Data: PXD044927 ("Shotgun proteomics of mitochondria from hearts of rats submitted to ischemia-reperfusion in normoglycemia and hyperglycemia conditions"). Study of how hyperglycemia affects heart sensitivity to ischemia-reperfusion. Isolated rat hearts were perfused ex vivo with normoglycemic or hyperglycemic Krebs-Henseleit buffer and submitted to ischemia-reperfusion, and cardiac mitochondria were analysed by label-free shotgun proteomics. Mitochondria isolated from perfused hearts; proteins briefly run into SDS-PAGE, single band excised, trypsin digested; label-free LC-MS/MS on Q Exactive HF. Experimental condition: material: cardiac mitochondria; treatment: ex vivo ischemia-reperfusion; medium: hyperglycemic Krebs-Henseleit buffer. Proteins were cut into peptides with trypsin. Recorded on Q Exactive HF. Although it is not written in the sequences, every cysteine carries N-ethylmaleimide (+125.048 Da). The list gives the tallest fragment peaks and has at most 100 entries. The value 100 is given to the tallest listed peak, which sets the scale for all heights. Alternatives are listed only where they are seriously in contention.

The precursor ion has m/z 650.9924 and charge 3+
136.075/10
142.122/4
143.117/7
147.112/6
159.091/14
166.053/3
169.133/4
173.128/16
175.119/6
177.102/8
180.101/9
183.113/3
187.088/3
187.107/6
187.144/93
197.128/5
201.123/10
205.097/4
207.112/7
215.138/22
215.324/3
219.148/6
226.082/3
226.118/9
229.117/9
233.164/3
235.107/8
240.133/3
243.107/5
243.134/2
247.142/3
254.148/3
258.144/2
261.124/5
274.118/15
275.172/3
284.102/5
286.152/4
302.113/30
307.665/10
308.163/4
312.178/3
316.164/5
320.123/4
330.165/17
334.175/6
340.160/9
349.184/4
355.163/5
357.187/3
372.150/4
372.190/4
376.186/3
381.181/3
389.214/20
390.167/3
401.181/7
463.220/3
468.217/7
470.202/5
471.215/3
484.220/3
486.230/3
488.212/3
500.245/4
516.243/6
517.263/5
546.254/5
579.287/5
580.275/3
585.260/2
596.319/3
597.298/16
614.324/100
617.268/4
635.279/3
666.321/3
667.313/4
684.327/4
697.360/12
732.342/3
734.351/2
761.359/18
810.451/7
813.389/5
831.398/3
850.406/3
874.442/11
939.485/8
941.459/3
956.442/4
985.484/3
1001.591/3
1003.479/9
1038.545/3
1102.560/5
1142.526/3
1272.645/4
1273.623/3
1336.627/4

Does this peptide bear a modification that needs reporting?
Yes, specifically oxidation on M11.

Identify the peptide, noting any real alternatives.
TIDWVSFVEIM[+15.9949]PQNQK
Reliability: firm
Alternatives: nothing close

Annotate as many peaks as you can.
y(1)	147.112
imm(W)	159.091
internal VS	187.107
a(2)	187.144
b(2)-H2O	197.128
internal ID-CO	201.123
internal SF-CO	207.112
b(2)	215.138
internal FV-CO	219.148
internal PQ	226.118
internal ID	229.117
internal SF	235.107
internal QN	243.107
internal EI	243.134
internal FV	247.142
y(2)-NH3	258.144
internal IM[+15.9949]	261.124
internal DW-CO	274.118
y(2)	275.172
internal WV	286.152
internal DW	302.113
y(5) 2+	307.665
internal VSF-H2O	316.164
b(3)	330.165
internal VSF	334.175
internal PQN	340.160
y(6)-CH4SO 2+	349.184
y(3)-NH3	372.190
internal FVE	376.186
y(6) 2+	381.181
y(3)	389.214
internal EIM[+15.9949]	390.167
internal DWV	401.181
internal SFVE	463.220
internal PQNQ	468.217
internal DWVS	488.212
y(4)-NH3	500.245
b(4)	516.243
b(5)-H2O	597.298
y(5)	614.324
b(6)-H2O	684.327
y(6)-CH4SO	697.360
y(6)	761.359
b(7)-H2O	831.398
y(7)	874.442
y(8)-CH4SO	939.485
y(8)-H2O	985.484
y(8)	1003.479
y(9)	1102.560
y(11)-CH4SO	1272.645